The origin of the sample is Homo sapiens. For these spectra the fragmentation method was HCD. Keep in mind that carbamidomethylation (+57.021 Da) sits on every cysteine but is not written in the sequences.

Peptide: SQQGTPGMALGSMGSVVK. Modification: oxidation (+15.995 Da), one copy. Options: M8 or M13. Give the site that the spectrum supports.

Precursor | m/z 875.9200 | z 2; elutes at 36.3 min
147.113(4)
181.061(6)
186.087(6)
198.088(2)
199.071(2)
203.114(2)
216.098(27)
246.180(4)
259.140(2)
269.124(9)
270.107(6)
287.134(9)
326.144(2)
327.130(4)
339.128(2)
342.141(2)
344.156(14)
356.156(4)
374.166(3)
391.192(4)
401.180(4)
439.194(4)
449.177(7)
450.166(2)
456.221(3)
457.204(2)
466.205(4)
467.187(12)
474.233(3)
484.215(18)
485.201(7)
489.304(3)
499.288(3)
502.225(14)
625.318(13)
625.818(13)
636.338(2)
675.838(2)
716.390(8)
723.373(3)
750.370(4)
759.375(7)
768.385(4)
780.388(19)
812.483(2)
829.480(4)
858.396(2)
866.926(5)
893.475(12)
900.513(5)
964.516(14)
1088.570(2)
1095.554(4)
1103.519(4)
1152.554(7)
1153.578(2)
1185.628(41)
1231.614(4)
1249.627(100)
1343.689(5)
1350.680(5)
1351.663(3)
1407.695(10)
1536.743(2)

The modification is placed on M13, which gives SQQGTPGMALGSM(+15.99)GSVVK. Ion(s) y8 at 780.388, y9 at 893.475 and y10 at 964.516: match for M13, no match for M8.

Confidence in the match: very likely
Identified fragments: {"147.113": "y1", "186.087": "int QG", "198.088": "b2-H2O", "199.071": "b2-NH3", "216.098": "b2", "246.180": "y2", "269.124": "int QGT-H2O", "287.134": "int QGT", "326.144": "b3-H2O", "327.130": "b3-NH3", "344.156": "b3", "401.180": "b4", "474.233": "a5", "484.215": "b5-H2O", "485.201": "b5-NH3", "489.304": "y5", "502.225": "b5", "625.318": "y13^2", "625.818": "y13^2 M+1", "636.338": "y6", "675.838": "y14^2", "716.390": "y8-CH4SO", "723.373": "y7", "759.375": "y16-H2O^2", "768.385": "y16^2", "780.388": "y8", "829.480": "y9-CH4SO", "866.926": "p-H2O^2", "893.475": "y9", "900.513": "y10-CH4SO", "964.516": "y10", "1088.570": "y12-CH4SO", "1095.554": "y11", "1185.628": "y13-CH4SO", "1231.614": "y13-H2O", "1249.627": "y13", "1343.689": "y15-CH4SO", "1350.680": "y14", "1407.695": "y15"}